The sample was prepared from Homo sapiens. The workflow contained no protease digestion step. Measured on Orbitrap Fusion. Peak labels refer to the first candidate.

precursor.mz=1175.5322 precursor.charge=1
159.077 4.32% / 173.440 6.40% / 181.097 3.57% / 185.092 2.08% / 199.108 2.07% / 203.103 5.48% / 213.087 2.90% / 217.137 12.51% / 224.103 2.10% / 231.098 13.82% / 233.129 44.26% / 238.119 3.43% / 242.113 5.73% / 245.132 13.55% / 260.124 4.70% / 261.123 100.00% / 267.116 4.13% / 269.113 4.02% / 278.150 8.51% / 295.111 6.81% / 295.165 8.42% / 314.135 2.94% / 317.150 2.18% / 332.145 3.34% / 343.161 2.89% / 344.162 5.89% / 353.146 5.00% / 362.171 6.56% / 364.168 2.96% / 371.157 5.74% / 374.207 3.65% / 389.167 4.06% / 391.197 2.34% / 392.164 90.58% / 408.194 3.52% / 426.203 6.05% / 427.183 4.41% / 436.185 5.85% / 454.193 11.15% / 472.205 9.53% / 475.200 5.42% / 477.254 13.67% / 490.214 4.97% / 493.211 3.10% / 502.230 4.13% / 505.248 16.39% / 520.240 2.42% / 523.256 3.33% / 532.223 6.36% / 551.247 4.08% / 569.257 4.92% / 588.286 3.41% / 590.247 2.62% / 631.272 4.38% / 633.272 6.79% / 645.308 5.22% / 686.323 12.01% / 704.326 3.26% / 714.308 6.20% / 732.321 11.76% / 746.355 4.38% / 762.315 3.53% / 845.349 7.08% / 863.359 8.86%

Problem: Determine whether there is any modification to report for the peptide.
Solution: Modifications to report: none.

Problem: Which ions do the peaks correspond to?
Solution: {"b2": 231.098, "y5": 686.323, "b7-H2O": 732.321, "b5-H2O": 472.205, "b8-H2O": 863.359, "y2": 295.165, "y3": 426.203, "a2": 203.103, "b5": 490.214, "b6-H2O": 569.257, "b4": 389.167, "y3-H2O": 408.194, "b3": 332.145}

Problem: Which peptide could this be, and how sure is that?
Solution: TETGTPYMLY
Reliability: near certain